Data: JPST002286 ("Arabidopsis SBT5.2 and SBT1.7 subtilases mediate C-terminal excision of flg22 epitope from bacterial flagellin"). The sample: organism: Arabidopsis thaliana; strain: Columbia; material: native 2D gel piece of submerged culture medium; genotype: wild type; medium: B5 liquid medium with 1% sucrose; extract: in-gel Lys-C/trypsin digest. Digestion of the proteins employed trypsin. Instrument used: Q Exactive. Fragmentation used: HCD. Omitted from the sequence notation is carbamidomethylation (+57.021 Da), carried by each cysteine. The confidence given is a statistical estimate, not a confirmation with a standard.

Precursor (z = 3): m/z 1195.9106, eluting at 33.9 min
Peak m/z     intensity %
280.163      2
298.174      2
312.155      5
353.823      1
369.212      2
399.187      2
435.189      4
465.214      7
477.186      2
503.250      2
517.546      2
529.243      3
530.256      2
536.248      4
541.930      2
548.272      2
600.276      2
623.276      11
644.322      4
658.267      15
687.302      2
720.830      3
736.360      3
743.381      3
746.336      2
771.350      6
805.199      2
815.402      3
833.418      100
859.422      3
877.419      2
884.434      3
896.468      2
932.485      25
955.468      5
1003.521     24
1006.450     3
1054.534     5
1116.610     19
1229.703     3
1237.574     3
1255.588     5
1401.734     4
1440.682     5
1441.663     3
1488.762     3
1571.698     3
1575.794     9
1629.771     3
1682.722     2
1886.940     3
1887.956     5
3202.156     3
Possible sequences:
- YSTTITDLM(+15.99)NVNAMGAPDVSSGDILAVPLSACASK (prob. 90%)
Modifications: oxidation on M9
Error: +1.4 ppm
Protein match: LysM domain-containing GPI-anchored protein 1 (LYM1, Q93ZH0)
Location: 193-227
Measured neutral mass: 3584.710 Da
Residues whose order the peaks leave open: Y1-V11, N12-A13, G15-A16, P17-V19, G22-D23, C32-K35
Annotated peaks:
internal-PLS-H2O: 280.163
internal-PLS: 298.174
internal-PDV: 312.155
internal-PLSA: 369.212
internal-PDVS: 399.187
b4-H2O: 435.189
y4: 465.214
internal-PLSAC: 529.243
y5: 536.248
b5-H2O: 548.272
internal-PLSACA: 600.276
y6: 623.276
y7: 736.360
y8-H2O: 815.402
y8: 833.418
b8-H2O: 877.419
y9: 932.485
y10: 1003.521
y11: 1116.610
y12: 1229.703
b11-H2O: 1237.574
b11: 1255.588
y14: 1401.734
b13: 1440.682
y15: 1488.762
b14: 1571.698
y16: 1575.794
b16-NH3: 1682.722
y19: 1886.940
y19 isotope: 1887.956